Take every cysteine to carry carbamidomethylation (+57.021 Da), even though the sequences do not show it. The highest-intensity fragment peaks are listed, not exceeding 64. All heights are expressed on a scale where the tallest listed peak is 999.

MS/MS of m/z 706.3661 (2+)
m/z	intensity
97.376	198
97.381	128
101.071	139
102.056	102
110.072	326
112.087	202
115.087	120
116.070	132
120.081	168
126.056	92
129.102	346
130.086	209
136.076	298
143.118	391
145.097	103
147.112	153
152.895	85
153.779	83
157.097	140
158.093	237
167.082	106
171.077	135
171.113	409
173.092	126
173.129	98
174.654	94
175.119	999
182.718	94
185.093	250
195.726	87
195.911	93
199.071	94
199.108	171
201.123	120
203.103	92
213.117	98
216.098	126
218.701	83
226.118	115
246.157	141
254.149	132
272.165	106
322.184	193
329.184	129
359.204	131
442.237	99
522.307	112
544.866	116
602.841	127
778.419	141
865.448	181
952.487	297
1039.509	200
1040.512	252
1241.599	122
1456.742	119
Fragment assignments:
- y1 +R, 175.119
- y2 +A, 246.157
- y4 +YI, 522.307
- y7 +GQA, 778.419
- y8 +S, 865.448
- y9 +S, 952.487
- y10 +S, 1039.509
- y12 +TT, 1241.599
- b2 +VA, 171.113
- b3 +T, 272.165
- y1-NH3, 158.093
- b3-H2O, 254.149
- b5-H2O, 442.237
- a2, 143.118
- internal AT-CO, 145.097
- internal AT, 173.092
- internal TT-H2O, 185.093
- internal TT, 203.103
- imm(Q), 101.071
- imm(R-NH3), 112.087
- imm(Y), 136.076
- y10 M+1, 1040.512
Sequences that fit:
1) VATTSSSGQAYIAR: 99%
PTMs: none; Elemental formula: C59H98N18O22; Monoisotopic mass: 1410.7103 Da; Matched intensity: 52%; Bond coverage: 9 of 13; Observed mass: 1410.718 Da; Peptide ends: one end was not made by the enzyme; Residues the ladder does not order: V1-A2, G8-A10, Y11-I12

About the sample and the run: Sampled organism(s): Chlamydomonas reinhardtii. Sample conditions: strain: M32; genotype: wild type; material: isolated cilia. The peptides result from digestion with trypsin. Spectra from Q Exactive HF, fragmentation method HCD.